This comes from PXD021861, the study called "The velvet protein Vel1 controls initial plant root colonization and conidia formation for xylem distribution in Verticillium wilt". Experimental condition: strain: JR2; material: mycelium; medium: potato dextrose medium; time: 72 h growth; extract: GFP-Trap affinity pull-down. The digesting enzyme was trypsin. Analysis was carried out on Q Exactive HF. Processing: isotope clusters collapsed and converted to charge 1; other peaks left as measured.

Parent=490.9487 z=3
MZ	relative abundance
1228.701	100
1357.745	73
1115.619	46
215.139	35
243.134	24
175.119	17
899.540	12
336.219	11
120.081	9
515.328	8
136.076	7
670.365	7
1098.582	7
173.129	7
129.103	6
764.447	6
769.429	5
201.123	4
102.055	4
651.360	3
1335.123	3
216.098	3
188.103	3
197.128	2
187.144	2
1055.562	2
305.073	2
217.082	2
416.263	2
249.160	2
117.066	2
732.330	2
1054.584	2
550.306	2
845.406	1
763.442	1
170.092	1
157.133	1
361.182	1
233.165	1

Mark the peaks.
| m/z | ion |
|---|---|
| 175.119 | y1+ |
| 416.263 | y3+ |
| 515.328 | y4+ |
| 336.219 | y5++ |
| 899.540 | y7+ |
| 1115.619 | y9+ |
| 1228.701 | y10+ |
| 1357.745 | y11+ |
| 243.134 | b2+ |
| 1055.562 | b9+ |
| 769.429 | y6-NH3+ |
| 1098.582 | y9-NH3+ |
| 670.365 | y11-H2O++ |
| 215.139 | a2+ |
| 173.129 | int(IS-CO) |
| 201.123 | int(IS) |
| 217.082 | int(SE) |
| 102.055 | immonium E |

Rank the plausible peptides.
IEISELN(+0.98)RVIQR
Certainty: very strong, 99%

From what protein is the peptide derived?
Keratin, type II cytoskeletal 2 epidermal (KRT2, P35908, Homo sapiens), residues 394 to 405 (other genes whose proteins hold it: 1).

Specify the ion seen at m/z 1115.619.
m/z 1115.619 is identified as y9+, representing the last 9 residues (SELNRVIQR), charge 1+.

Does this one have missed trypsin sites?
1 missed, following R8.

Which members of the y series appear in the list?
y1, y3, y4, y5, y7, y9, y10 and y11.